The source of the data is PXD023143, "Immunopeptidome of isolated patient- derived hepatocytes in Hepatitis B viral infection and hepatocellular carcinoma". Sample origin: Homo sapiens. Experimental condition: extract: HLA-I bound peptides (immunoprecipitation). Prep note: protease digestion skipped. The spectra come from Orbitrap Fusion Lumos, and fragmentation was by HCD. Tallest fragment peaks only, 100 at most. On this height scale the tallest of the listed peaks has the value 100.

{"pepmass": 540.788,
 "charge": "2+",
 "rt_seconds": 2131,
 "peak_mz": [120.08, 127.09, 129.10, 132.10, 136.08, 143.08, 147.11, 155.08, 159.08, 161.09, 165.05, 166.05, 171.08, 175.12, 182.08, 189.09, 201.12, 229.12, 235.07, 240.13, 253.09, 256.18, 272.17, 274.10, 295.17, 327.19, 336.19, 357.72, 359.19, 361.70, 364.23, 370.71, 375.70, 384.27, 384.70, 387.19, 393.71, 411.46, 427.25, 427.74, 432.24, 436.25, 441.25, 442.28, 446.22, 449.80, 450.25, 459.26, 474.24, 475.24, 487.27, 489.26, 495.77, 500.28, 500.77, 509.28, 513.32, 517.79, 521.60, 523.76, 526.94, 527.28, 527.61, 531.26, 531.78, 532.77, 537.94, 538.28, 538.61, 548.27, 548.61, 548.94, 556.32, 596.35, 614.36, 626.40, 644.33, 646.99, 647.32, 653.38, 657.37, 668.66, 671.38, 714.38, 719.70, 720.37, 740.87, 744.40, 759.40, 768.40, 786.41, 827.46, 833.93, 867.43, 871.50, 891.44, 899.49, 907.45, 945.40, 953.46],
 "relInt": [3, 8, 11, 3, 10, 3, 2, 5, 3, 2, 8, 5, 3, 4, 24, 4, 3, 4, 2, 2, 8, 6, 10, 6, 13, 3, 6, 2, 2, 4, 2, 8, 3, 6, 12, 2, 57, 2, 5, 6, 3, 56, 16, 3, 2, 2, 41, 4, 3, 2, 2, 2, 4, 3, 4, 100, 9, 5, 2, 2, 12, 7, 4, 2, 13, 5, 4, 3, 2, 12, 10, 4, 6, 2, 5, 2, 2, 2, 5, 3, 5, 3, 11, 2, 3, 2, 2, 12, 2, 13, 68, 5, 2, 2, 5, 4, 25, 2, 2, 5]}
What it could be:
1. RVKETGDLY (99%)
Modifications: none; Molecular formula: C47H77N13O16; Calculated mass: 1079.5611 Da; Explained intensity: 45%; Backbone bonds with an ion: 7 of 8; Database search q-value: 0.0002; Source protein: Protein kinase C eta type (PRKCH, P24723); Location: 373-381; Species: Homo sapiens; Observed mass: 1079.561 Da
Peak assignments: [(786.41, "b(7)"), (393.71, "b(7)++"), (450.25, "b(8)++"), (899.49, "b(8)"), (182.08, "y(1)"), (441.25, "b(8)-H2O++"), (531.78, "precursor-H2O++"), (768.40, "b(7)-H2O"), (295.17, "y(2)"), (384.70, "b(7)-H2O++"), (671.38, "b(6)"), (136.08, "imm Y"), (513.32, "b(4)"), (274.10, "internal-TGD"), (384.27, "b(3)"), (336.19, "b(6)++"), (256.18, "b(2)"), (871.50, "a(8)"), (614.36, "b(5)"), (229.12, "internal-DL"), (159.08, "internal-TG"), (201.12, "internal-DL-CO"), (327.19, "b(6)-H2O++"), (653.38, "b(6)-H2O"), (387.19, "internal-TGDL"), (596.35, "b(5)-H2O"), (359.19, "internal-KET"), (907.45, "y(8)-NH3")]